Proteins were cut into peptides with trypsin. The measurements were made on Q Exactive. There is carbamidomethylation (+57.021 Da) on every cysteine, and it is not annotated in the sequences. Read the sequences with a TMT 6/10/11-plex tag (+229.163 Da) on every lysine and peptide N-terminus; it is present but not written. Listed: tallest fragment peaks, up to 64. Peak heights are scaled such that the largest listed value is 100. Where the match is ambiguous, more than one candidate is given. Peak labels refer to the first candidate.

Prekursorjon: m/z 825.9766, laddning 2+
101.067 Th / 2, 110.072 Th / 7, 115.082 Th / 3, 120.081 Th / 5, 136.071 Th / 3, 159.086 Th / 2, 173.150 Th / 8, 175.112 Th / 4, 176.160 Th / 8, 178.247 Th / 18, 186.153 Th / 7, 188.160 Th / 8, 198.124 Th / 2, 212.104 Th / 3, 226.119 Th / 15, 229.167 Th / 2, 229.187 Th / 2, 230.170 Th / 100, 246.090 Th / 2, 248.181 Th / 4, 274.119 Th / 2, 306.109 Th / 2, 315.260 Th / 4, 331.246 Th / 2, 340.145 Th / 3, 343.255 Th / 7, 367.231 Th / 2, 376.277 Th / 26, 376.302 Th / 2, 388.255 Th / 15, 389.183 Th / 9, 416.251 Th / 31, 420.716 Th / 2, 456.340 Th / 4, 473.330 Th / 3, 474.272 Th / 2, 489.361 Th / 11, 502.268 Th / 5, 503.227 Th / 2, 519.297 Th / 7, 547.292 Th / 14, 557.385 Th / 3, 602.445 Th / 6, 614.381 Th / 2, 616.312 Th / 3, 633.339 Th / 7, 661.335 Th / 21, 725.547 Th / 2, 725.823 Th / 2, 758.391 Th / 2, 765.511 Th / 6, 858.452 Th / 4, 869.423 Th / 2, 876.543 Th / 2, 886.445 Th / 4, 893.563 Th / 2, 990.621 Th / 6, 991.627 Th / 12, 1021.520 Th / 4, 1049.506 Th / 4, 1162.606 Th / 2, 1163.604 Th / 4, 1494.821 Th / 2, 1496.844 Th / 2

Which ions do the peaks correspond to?
376.277 [y1]; 489.361 [y2]; 602.445 [y3]; 765.511 [y4]; 893.563 [y5]; 990.621 [y6]; 416.251 [b1]; 547.292 [b2]; 661.335 [b3]; 758.391 [b4]; 886.445 [b5]; 1049.506 [b6]; 1162.606 [b7]; 876.543 [y5-NH3]; 869.423 [b5-NH3]; 388.255 [a1]; 519.297 [a2]; 633.339 [a3]; 858.452 [a5]; 1021.520 [a6]; 389.183 [internal PQY]; 502.268 [internal PQYL]; 503.227 [internal NPQY]; 230.170 [cleaved tag]

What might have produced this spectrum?
1. WMNPQYLIK - confident, 99%